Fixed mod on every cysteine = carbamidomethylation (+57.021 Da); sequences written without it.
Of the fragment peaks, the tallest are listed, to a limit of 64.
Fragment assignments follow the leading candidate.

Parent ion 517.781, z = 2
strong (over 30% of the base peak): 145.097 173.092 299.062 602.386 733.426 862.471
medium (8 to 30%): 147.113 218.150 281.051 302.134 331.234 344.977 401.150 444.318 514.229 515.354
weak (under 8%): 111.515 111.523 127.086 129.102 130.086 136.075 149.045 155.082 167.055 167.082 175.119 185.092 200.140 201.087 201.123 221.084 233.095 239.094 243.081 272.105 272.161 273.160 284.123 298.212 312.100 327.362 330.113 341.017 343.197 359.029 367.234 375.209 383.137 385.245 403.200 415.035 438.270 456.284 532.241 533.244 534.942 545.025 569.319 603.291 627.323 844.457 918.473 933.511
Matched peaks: 129.102 = y1-H2O, 130.086 = y1-NH3, 145.097 = a2, 147.113 = y1, 155.082 = b2-H2O, 173.092 = b2, 200.140 = y2-H2O, 201.087 = int. AE, 201.123 = y2-NH3, 218.150 = y2, 272.161 = int. SAL, 284.123 = b3-H2O, 298.212 = int. ALL, 302.134 = b3, 331.234 = y3, 385.245 = int. SALL, 403.200 = int. MSAL, 444.318 = y4, 515.354 = y5, 602.386 = y6, 733.426 = y7, 844.457 = y8-H2O, 862.471 = y8, 933.511 = y9
Putative peptide: TAEMSALLAK
Conf.: 99%
Alternative assignments: none in contention
Calculated monoisotopic mass: 1033.5478 Da | Bonds covered: 9 of 9 | Protein's organism: Homo sapiens | Observed mass: 1033.547 Da

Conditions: Taxon: Homo sapiens. Proteins were subjected to digestion with trypsin. Peptides were fragmented with HCD.